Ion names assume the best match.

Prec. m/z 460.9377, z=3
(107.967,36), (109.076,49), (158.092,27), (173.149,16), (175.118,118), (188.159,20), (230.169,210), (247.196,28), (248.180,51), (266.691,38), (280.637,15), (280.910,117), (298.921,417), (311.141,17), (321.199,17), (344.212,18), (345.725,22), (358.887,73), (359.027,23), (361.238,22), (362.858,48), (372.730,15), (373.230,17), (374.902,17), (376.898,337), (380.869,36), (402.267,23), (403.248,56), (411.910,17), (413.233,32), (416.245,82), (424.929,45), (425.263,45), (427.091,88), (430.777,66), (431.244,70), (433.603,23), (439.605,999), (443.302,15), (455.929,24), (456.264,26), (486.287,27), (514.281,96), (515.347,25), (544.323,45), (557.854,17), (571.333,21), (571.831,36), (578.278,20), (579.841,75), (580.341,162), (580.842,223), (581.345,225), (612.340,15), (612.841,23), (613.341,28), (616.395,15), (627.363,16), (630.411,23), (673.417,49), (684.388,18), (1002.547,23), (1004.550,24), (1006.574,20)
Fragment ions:
175.12: y1+
266.69: y2++
345.73: y4++
402.27: y5++
344.21: b2+
431.24: b3+
578.28: b4+
158.09: y1-NH3+
515.35: y2-NH3+
616.40: y3-NH3+
673.42: y4-NH3+
413.23: b3-H2O+
514.28: b4-CH4SO+
627.36: b5-CH4SO+
684.39: b6-CH4SO+
403.25: a3+
439.61: p-CH4SO+++
230.17: tag ion
Candidate sequences: {"[TMT6plex]-GGSM[Oxidation]LGTK[TMT6plex]R": 0.90}
Modifications: a TMT 6/10/11-plex tag on the N-terminus, oxidation on M4 and a TMT 6/10/11-plex tag on K8
Molecular formula: C52[13C]8H107N15[15N]2O17S
Matched intensity: 40%
Bond coverage: 6 of 8
From protein: ATP-dependent 6-phosphofructokinase, liver type (Pfkl, P12382)
Residues: 462-470
Observed mass: 1379.791 Da
Stretches of unproven order: G1-G2, G6-T7

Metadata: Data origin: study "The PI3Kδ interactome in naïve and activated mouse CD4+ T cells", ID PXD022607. organism=Mus musculus. Proteins were subjected to digestion with trypsin. Peptides were fragmented with HCD and the spectra were recorded on Q Exactive Plus.